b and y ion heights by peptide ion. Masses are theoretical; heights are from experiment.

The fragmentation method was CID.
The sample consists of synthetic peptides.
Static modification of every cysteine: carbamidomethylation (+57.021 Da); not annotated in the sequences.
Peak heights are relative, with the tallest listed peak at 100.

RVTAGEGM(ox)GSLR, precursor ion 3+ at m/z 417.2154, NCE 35
mass = 432.257 ab = 100 label = y4
mass = 411.692 ab = 87 label = y8++
mass = 409.695 ab = 80 label = b8++
mass = 318.660 ab = 58 label = y6++
mass = 614.326 ab = 37 label = b6
mass = 290.150 ab = 29 label = y5++
mass = 671.347 ab = 26 label = b7
mass = 336.177 ab = 18 label = b7++
mass = 428.262 ab = 15 label = b4
mass = 383.182 ab = 15 label = y7++
mass = 579.292 ab = 13 label = y5
mass = 485.283 ab = 13 label = b5
mass = 636.313 ab = 13 label = y6
mass = 307.666 ab = 11 label = b6++
mass = 438.206 ab = 9 label = b9++
mass = 375.235 ab = 9 label = y3
mass = 288.203 ab = 8 label = y2
mass = 481.722 ab = 8 label = b10++
mass = 357.224 ab = 6 label = b3
mass = 175.119 ab = 4 label = y1
mass = 447.211 ab = 3 label = y9++
mass = 538.264 ab = 3 label = b11++
mass = 256.177 ab = 3 label = b2
mass = 497.735 ab = 2 label = y10++
mass = 188.121 ab = 2 label = y3++
mass = 243.145 ab = 1 label = b5++
mass = 216.632 ab = 1 label = y4++
mass = 818.383 ab = 1 label = b8
mass = 765.356 ab = 1 label = y7
mass = 214.634 ab = 1 label = b4++
mass = 893.415 ab = 1 label = y9
mass = 962.436 ab = 1 label = b10
mass = 144.605 ab = 1 label = y2++
mass = 822.377 ab = 1 label = y8
mass = 875.404 ab = 1 label = b9
mass = 179.116 ab = 1 label = b3++

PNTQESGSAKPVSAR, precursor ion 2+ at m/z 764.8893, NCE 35
mass = 529.309 ab = 100 label = y5
mass = 959.527 ab = 44 label = y10
mass = 657.284 ab = 31 label = b6
mass = 657.404 ab = 31 label = y6
mass = 1088.569 ab = 23 label = y11
mass = 872.374 ab = 23 label = b9
mass = 872.495 ab = 23 label = y9
mass = 1000.469 ab = 23 label = b10
mass = 728.441 ab = 20 label = y7
mass = 659.341 ab = 13 label = y13++
mass = 570.252 ab = 10 label = b5
mass = 1317.676 ab = 8 label = y13
mass = 1354.660 ab = 8 label = b14
mass = 815.473 ab = 6 label = y8
mass = 1216.628 ab = 4 label = y12
mass = 441.209 ab = 4 label = b4
mass = 1196.591 ab = 4 label = b12
mass = 313.151 ab = 4 label = b3
mass = 333.188 ab = 4 label = y3
mass = 544.788 ab = 3 label = y11++
mass = 608.818 ab = 2 label = y12++
mass = 1097.522 ab = 2 label = b11
mass = 364.724 ab = 2 label = y7++
mass = 549.265 ab = 2 label = b11++
mass = 677.833 ab = 1 label = b14++
mass = 642.315 ab = 1 label = b13++
mass = 1283.623 ab = 1 label = b13
mass = 432.257 ab = 1 label = y4
mass = 598.799 ab = 1 label = b12++

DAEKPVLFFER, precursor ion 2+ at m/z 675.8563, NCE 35
mass = 907.504 ab = 100 label = y7
mass = 598.298 ab = 13 label = y4
mass = 618.343 ab = 11 label = y10++
mass = 711.382 ab = 11 label = y5
mass = 1035.599 ab = 8 label = y8
mass = 316.114 ab = 7 label = b3
mass = 810.451 ab = 6 label = y6
mass = 451.230 ab = 6 label = y3
mass = 753.414 ab = 3 label = b7
mass = 1176.594 ab = 3 label = b10
mass = 640.330 ab = 2 label = b6
mass = 582.824 ab = 2 label = y9++
mass = 444.209 ab = 2 label = b4
mass = 1164.641 ab = 2 label = y9
mass = 541.262 ab = 1 label = b5
mass = 1047.551 ab = 1 label = b9
mass = 304.162 ab = 1 label = y2
mass = 524.279 ab = 1 label = b9++
mass = 271.134 ab = 1 label = b5++
mass = 405.729 ab = 1 label = y6++
mass = 356.195 ab = 1 label = y5++
mass = 450.745 ab = 1 label = b8++
mass = 320.669 ab = 1 label = b6++
mass = 1235.678 ab = 1 label = y10

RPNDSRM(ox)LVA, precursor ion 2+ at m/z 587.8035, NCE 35
mass = 483.231 ab = 100 label = b4
mass = 692.376 ab = 53 label = y6
mass = 543.280 ab = 16 label = b9++
mass = 570.263 ab = 15 label = b5
mass = 493.745 ab = 6 label = b8++
mass = 363.686 ab = 4 label = b6++
mass = 254.161 ab = 4 label = b2
mass = 437.203 ab = 4 label = b7++
mass = 1018.499 ab = 4 label = y9
mass = 726.364 ab = 3 label = b6
mass = 509.753 ab = 2 label = y9++
mass = 921.446 ab = 2 label = y8
mass = 449.243 ab = 1 label = y4
mass = 368.204 ab = 1 label = b3
mass = 807.403 ab = 1 label = y7
mass = 189.123 ab = 1 label = y2
mass = 605.344 ab = 1 label = y5
mass = 285.635 ab = 1 label = b5++
mass = 986.484 ab = 1 label = b8
mass = 404.205 ab = 1 label = y7++
mass = 303.176 ab = 1 label = y5++
mass = 873.400 ab = 1 label = b7
mass = 1085.552 ab = 1 label = b9
mass = 302.207 ab = 1 label = y3